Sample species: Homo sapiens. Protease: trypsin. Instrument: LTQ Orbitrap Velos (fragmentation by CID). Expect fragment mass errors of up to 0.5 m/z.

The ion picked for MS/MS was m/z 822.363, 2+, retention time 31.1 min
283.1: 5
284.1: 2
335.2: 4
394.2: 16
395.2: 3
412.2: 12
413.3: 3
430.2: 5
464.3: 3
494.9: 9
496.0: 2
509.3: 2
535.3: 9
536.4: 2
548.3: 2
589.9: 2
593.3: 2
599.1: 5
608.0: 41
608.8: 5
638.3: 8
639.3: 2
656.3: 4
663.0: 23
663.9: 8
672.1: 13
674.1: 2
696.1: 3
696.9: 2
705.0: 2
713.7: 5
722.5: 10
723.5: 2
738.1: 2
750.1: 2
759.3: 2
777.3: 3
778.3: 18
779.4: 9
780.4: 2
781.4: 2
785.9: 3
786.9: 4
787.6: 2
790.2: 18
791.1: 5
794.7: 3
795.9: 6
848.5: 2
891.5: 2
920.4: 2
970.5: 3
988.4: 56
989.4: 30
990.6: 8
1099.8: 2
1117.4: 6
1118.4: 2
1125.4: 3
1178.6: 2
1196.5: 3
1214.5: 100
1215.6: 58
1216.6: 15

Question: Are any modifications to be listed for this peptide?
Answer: Yes, specifically phosphorylation on Y9.

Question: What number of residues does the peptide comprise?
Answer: The peptide has 14 residues.

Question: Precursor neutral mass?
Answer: Mass (neutral) 1642.711 Da, computed as (m/z − 1.00728) × 2.

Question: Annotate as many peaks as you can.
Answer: y3 at 335.2, b4-H2O at 412.2, b4 at 430.2, y4 at 464.3, y8²⁺ at 494.9, y5 at 535.3, y5 M+1 at 536.4, y10²⁺ at 608.0, b6-H2O at 638.3, b6 at 656.3, y11-H2O²⁺ at 663.0, y11²⁺ at 672.1, y12²⁺ at 722.5, y6 at 778.3, y6 M+1 at 779.4, b8-H2O at 848.5, y7 at 891.5, y8 at 988.4, y8 M+1 at 989.4, y9 at 1117.4, y9 M+1 at 1118.4, y10-H2O at 1196.5, y10 at 1214.5, y10 M+1 at 1215.6

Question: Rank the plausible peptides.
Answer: EATQPEPIY[Phospho]AESTK (0.99)

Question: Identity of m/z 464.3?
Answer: The ion y4 accounts for m/z 464.3: the last 4 residues (ESTK), charge 1+.

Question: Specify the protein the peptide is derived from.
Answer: Inactive tyrosine-protein kinase PRAG1 (PRAG1, Q86YV5), residues 405 to 418.

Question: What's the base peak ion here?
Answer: m/z 1214.5 is y10: the last 10 residues (PEPIYAESTK), charge 1+.